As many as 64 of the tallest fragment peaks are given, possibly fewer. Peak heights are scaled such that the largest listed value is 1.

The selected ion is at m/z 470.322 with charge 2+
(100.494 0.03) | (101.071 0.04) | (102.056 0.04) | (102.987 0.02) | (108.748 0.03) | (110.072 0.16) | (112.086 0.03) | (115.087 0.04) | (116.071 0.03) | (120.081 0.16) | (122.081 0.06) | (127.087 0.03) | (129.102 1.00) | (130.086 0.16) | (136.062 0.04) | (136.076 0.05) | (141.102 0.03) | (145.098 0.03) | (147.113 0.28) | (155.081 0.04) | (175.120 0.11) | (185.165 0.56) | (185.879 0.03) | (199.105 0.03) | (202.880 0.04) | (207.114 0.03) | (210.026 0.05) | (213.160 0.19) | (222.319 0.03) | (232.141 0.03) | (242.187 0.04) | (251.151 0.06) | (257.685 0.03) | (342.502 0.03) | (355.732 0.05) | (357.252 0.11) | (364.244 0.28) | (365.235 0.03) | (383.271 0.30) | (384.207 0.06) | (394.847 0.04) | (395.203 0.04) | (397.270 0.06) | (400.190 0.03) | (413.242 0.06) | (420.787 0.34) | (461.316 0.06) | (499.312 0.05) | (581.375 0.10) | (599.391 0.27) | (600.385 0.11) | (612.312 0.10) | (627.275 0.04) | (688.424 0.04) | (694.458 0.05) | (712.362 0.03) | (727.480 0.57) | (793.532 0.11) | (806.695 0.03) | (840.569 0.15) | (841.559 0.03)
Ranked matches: {"VLKKNPLK": "95%"}
PTMs: none
Calculated mass: 938.6277 Da
Matched intensity: 63%
Backbone bonds with an ion: 5 of 7
From protein: Large ribosomal subunit protein uL4 (RPL4, P36578)
Location: 313-320
Protein's organism: Homo sapiens
Observed mass: 938.629 Da
Order taken from the database: K4-N5, P6-L7
Peak assignments:
129.10	y1-H2O
130.09	y1-NH3
147.11	y1
185.17	a2
213.16	b2
242.19	y2-H2O
355.73	y6-NH3++
357.25	y3
364.24	y6++
397.27	b7++
420.79	y7++
461.32	precursor-H2O++
599.39	y5
727.48	y6
793.53	b7
840.57	y7

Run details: Sample origin: Homo sapiens. Recorded for this sample: strain: HEK293T; medium: DMEM with 10% fetal calf serum and 2 mM glutamine; method: Q Exactive, HCD, label-free. Protease for the digest: trypsin. For these spectra the fragmentation method was HCD.